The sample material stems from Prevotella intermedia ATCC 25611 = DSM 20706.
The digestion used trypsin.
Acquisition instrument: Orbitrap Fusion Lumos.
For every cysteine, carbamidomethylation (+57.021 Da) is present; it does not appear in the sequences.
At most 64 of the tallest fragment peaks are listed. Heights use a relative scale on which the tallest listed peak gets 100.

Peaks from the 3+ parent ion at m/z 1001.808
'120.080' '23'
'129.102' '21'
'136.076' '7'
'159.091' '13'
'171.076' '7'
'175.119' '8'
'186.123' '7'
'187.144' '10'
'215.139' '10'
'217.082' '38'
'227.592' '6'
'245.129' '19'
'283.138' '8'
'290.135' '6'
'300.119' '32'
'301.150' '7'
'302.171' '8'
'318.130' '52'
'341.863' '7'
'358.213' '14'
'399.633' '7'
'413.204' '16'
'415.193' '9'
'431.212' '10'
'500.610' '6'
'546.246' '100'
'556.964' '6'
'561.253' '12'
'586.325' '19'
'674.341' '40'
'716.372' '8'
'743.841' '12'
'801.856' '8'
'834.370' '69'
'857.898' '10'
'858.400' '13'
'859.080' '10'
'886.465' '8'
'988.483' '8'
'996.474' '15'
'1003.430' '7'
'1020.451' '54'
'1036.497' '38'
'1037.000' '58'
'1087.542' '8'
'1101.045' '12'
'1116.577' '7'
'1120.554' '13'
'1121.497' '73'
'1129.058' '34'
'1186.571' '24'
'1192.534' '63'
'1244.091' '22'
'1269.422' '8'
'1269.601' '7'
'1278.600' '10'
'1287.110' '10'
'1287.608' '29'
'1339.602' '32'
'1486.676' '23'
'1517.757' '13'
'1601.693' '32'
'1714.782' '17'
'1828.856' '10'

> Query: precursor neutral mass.
In daltons, 3002.402, from (m/z − 1.00728) × 3.

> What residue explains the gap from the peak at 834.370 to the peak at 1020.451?
The gap is 186.081, which matches tryptophan (W), residue mass 186.079.

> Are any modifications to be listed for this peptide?
Yes, it has deamidation on N7.

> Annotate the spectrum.
Imm-F 120.080
Imm-W 159.091
y1 175.119
internal GK 186.123
internal TL-CO 187.144
internal TL 215.139
b2 217.082
internal PF 245.129
a3 290.135
b3-H2O 300.119
internal N[+0.9840]GK 301.150
internal TLS 302.171
b3 318.130
internal PFI 358.213
b4-H2O 413.204
internal NN[+0.9840]GK 415.193
b4 431.212
y4 546.246
y8++ 561.253
internal PFIID 586.325
y5 674.341
y11++ 743.841
y6 834.370
y13++ 857.898
y13++ isotope 858.400
y7-NH3 1003.430
y7 1020.451
y16++ 1036.497
y16++ isotope 1037.000
y8 1121.497
y18++ 1129.058
y19++ 1186.571
y9 1192.534
b22-NH3++ 1269.601
y21-NH3++ 1278.600
y21++ 1287.110
y21++ isotope 1287.608
y10 1339.602
y11 1486.676
b14 1517.757
y12 1601.693
y13 1714.782

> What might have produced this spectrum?
1. TDTLSNN[+0.9840]GKPFIIDFFATWCKPCNR (probable, 95%)

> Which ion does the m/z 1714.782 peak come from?
Peak at m/z 1714.782, assigned y13: the last 13 residues (IDFFATWCKPCNR), charge 1+.